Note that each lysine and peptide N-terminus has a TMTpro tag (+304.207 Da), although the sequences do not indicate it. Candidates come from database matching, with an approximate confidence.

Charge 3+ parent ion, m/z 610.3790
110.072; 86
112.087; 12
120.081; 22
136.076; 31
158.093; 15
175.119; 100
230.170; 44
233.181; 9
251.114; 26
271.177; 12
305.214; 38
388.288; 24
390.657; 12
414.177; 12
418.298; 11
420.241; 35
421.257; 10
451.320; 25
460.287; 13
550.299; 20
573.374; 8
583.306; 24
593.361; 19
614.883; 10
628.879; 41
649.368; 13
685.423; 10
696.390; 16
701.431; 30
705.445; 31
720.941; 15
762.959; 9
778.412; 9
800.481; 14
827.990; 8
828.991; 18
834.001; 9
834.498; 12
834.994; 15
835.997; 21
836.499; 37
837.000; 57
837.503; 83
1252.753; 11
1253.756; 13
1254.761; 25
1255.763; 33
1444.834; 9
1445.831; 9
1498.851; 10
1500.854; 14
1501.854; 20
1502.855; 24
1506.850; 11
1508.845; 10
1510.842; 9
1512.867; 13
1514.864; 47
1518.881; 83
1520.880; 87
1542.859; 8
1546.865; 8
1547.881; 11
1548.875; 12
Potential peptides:
  DYLKGALATLR (0.99)
Mods: only the fixed ones
Chemical formula: C71[13C]14H143N17[15N]4O22
Calculated monoisotopic mass: 1828.1068 Da
Precursor error: +4.6 ppm
Bond coverage: 9 of 10
From protein: Leucine-rich PPR motif-containing protein, mitochondrial (Lrpprc, Q6PB66)
Position in protein: 1117-1127
Protein's organism: Mus musculus
Measured neutral mass: 1828.115 Da
Fragment assignments:
imm R-NH3: 112.09
imm Y: 136.08
y1-NH3: 158.09
y1: 175.12
y2-NH3: 271.18
tag ion: 305.21
b1: 420.24
y4: 460.29
y5: 573.37
b2: 583.31
b5(2+): 593.36
b6(2+): 628.88
b7(2+): 685.42
b3: 696.39
y7: 701.43
y10(2+): 705.45
b8(2+): 720.94

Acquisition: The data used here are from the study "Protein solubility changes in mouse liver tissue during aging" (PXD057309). Organism(s): Mus musculus. Protease for the digest: trypsin. Recorded with HCD fragmentation (instrument: Orbitrap Exploris 480).